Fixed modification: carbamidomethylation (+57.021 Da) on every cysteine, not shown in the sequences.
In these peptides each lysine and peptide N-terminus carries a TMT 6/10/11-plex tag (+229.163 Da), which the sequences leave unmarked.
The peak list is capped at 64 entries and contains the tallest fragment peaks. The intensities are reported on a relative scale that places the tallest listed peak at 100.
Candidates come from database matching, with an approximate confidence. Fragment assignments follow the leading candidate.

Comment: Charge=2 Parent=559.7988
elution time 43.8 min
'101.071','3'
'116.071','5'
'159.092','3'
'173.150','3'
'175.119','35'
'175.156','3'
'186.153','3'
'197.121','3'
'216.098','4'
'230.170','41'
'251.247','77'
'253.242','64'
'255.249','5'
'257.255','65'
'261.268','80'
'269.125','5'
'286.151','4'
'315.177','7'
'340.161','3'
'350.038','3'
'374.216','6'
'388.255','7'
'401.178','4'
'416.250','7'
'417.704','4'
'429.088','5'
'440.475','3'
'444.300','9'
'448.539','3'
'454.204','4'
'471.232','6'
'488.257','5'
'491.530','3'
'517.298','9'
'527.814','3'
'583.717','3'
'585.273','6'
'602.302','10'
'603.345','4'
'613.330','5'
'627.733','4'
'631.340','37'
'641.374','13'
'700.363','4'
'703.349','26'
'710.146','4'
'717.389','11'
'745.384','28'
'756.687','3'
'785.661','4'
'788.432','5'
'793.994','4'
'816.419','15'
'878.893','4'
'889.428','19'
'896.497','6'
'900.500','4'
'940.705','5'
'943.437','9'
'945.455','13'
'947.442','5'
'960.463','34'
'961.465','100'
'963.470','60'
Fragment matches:
m/z 101.071: immonium Q
m/z 159.092: immonium W
m/z 175.119: y1
m/z 230.170: intact tag
m/z 286.151: y2-NH3
m/z 374.216: y3
m/z 388.255: a1
m/z 401.178: int TNNA
m/z 416.250: b1
m/z 471.232: y4-NH3
m/z 488.257: y4
m/z 517.298: b2
m/z 585.273: y5-NH3
m/z 602.302: y5
m/z 603.345: a3
m/z 613.330: b3-H2O
m/z 631.340: b3
m/z 703.349: y6
m/z 717.389: a4
m/z 745.384: b4
m/z 816.419: b5
Sequence: WTNNAQR
Certainty: 99%
Cleavages seen: 6 of 6
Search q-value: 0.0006
Protein match: Golgi phosphoprotein 3 (MGAL_10B050106, A0A8B6F603)
Neutral mass: 1117.583 Da

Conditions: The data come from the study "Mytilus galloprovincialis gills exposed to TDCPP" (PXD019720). The sample is from Mytilus galloprovincialis. Recorded for this sample: run type: fraction series; material: gills; mixed conditions: control, solvent control (acetone) and TDCPP 10 µg/L at 7 and 28 days; extract: high pH reversed-phase peptide fraction; fraction: fraction 6. The protease here was trypsin. Mass spectrometer used: LTQ Orbitrap Elite.